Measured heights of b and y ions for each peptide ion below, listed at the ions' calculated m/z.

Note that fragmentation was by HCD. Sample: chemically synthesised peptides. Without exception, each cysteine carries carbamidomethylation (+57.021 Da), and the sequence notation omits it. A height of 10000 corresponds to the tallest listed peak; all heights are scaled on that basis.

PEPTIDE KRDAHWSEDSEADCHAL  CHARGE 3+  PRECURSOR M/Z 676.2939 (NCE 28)
203.1390   2000 y2
304.6668   3000 b5^2
340.1979   2000 y3
397.7065   10000 b6^2
400.2303   1000 b3
441.2225   5000 b7^2
500.2286   5000 y4
505.7438   4000 b8^2
563.2573   8000 b9^2
606.7733   3000 b10^2
608.3263   6000 b5
615.2555   1000 y5
671.2946   4000 b11^2
686.2927   2000 y6
706.8131   2000 b12^2
710.2777   1000 y12^2
764.3266   8000 b13^2
844.3419   6000 b14^2
902.3672   2000 y8
912.8713   1000 b15^2
1017.3942   2000 y9
1146.4368   1000 y10

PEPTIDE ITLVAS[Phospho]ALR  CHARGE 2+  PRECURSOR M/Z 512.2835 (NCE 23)
175.1190   800 y1
215.1390   6899 b2
288.2030   300 y2
328.2231   1400 b3
359.2401   300 y3
405.2177   4099 y7^2
427.2915   1500 b4
455.7415   2100 y8^2
498.3286   200 b5
526.2385   1400 y4
597.2756   4700 y5
696.3440   6201 y6
809.4281   10000 y7
849.4481   200 b8
910.4758   3101 y8

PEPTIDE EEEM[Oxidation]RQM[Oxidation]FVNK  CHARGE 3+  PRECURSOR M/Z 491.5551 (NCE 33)
147.1128   5747 y1
254.1499   532 y4^2
259.0925   958 b2
261.1557   10000 y2
360.2242   4043 y3
469.7475   7236 y7^2
483.6864   213 b7^2
507.2926   5532 y4
543.2651   5107 y8^2
607.7864   7446 y9^2
654.3279   2128 y5
672.3077   1277 y10^2
691.2715   532 b5
782.3865   638 y6
819.3301   319 b6
966.3655   319 b7

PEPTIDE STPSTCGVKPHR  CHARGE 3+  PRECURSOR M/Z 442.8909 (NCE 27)
175.1190   900 y1
189.0870   2000 b2
205.1190   200 y3^2
286.1397   300 b3
347.2114   100 y6^2
409.2306   2200 y3
427.2267   600 y7^2
477.7505   1300 y8^2
521.2665   3701 y9^2
537.3256   700 y4
569.7929   10000 y10^2
636.3940   100 y5
693.4155   700 y6
853.4461   400 y7
954.4938   300 y8
1041.5259   200 y9

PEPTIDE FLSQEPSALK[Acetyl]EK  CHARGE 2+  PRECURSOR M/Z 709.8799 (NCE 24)
147.1128   200 y1
261.1598   2200 b2
276.1554   400 y2
348.1918   600 b3
407.7371   400 y7^2
446.2609   700 y3
472.2584   100 y8^2
476.2504   500 b4
536.2877   500 y9^2
559.3450   300 y4
579.8037   2200 y10^2
605.2930   2300 b5
630.3821   200 y5
636.3457   500 y11^2
717.4141   300 y6
814.4669   10000 y7
860.4149   100 b8
943.5095   3000 y8
973.4989   200 b9
1071.5681   900 y9
1143.6045   100 b10
1158.6001   4199 y10
1271.6842   100 y11

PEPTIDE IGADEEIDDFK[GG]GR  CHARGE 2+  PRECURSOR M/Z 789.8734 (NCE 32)
171.1128   2600 b2
175.1190   600 y1
232.1404   1700 y2
242.1499   1000 b3
357.1768   1700 b4
474.2783   1200 y3
615.2620   800 b6
621.3467   3799 y4
733.3313   1000 y12^2
736.3737   3501 y5
851.4006   10000 y6
964.4847   8198 y7
1093.5272   5200 y8
1222.5698   2500 y9
1337.5968   2500 y10
1408.6339   500 y11
1465.6554   1600 y12

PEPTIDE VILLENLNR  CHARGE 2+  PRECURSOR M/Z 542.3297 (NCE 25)
175.1190   200 y1
213.1598   6699 b2
289.1619   500 y2
326.2438   3000 b3
379.7114   200 y6^2
402.2459   300 y3
436.2534   2300 y7^2
439.3279   500 b4
492.7955   500 y8^2
516.2889   1500 y4
568.3705   200 b5
645.3315   4700 y5
758.4155   5098 y6
871.4996   10000 y7
984.5837   300 y8

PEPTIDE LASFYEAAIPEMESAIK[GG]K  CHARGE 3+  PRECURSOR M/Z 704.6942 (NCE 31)
147.1128   600 y1
185.1284   2100 b2
272.1605   900 b3
389.2507   2000 y2
419.2289   200 b4
460.7471   300 y7^2
502.3347   1100 y3
525.2684   100 y8^2
573.3719   900 y4
573.7948   10000 y9^2
630.3369   600 y10^2
660.4039   2900 y5
711.3348   600 b6
782.3719   1700 b7
789.4465   2100 y6
853.4091   1899 b8
920.4870   2900 y7
966.4931   700 b9
1049.5295   900 y8
1146.5823   10000 y9
1192.5885   100 b11
1259.6664   600 y10
1330.7035   300 y11
1401.7406   200 y12
1530.7832   100 y13

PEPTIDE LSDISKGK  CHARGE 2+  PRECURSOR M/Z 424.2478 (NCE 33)
147.1128   3201 y1
201.1234   3999 b2
204.1343   2200 y2
316.1503   2400 b3
324.1898   300 y6^2
332.2292   2000 y3
367.7058   1000 y7^2
419.2613   5298 y4
532.3453   3401 y5
647.3723   6899 y6
734.4043   10000 y7

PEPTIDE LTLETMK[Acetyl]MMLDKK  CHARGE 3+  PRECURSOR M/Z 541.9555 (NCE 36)
147.1128   2600 y1
215.1390   10000 b2
275.2078   6602 y2
390.2347   3201 y3
468.2563   1200 y7^2
503.3188   3000 y4
533.7765   1600 y8^2
584.3004   2700 y9^2
634.3593   4099 y5
648.8217   2100 y10^2
705.3637   1200 y11^2
755.8875   1000 y12^2
765.3997   7100 y6
935.5052   6499 y7
1066.5458   3401 y8
1167.5934   5498 y9
1296.6360   2700 y10

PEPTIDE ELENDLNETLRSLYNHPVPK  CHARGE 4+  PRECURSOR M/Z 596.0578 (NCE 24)
147.1128   494 y1
243.1339   2715 b2
244.1656   2593 y2
346.1979   247 y6^2
372.1765   370 b3
427.7296   370 y7^2
440.2867   1235 y4
441.9226   494 y11^3
475.6051   988 y12^3
484.2716   247 y8^2
518.6193   2346 y13^3
556.6337   10000 y14^3
594.3283   6665 y15^3
601.2464   370 b5
605.8382   494 y10^2
632.6707   6421 y16^3
662.3802   741 y11^2
670.6849   9751 y17^3
691.3886   494 y6
712.9041   1729 y12^2
713.6992   5801 y18^3
751.3939   494 y19^3
764.3861   247 b13^2
777.4254   2222 y13^2
834.4468   4568 y14^2
854.4519   1111 y7
890.9888   2469 y15^2
948.5023   1235 y16^2
1005.5238   494 y17^2